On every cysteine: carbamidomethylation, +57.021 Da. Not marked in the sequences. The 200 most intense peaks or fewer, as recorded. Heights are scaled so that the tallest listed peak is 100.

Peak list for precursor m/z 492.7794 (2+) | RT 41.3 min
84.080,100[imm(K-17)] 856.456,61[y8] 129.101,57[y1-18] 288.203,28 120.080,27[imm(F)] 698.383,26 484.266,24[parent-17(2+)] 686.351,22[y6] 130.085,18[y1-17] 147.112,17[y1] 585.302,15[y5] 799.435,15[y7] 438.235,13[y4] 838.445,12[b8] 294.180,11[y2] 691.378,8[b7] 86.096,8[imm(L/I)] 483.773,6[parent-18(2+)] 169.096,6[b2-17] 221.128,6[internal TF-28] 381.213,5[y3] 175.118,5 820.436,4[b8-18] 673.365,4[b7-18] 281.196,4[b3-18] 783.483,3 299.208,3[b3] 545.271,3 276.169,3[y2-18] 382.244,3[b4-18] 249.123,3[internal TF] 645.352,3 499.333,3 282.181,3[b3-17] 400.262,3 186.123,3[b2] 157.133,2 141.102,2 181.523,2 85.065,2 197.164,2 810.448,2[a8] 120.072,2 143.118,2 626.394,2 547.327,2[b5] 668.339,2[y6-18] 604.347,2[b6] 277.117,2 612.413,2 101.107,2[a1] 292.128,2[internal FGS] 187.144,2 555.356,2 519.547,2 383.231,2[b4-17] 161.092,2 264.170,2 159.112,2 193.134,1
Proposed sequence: KGLTFGSFK
Estimated probability: 0.99
PTMs: none; Mass error: +0.2 ppm; Intensity explained: 82%; Protein: Uncharacterized protein (KIW84_030279, A0A9D5AZ73); Taxon: Pisum sativum

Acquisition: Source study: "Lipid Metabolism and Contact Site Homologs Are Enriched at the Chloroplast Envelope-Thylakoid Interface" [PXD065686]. Sample species: Lathyrus oleraceus. Experimental condition: material: chloroplast membrane fraction; extract: sucrose gradient membrane fraction, in-gel tryptic digest. The proteins underwent trypsin digestion. Mass spectrometer used: Orbitrap Eclipse.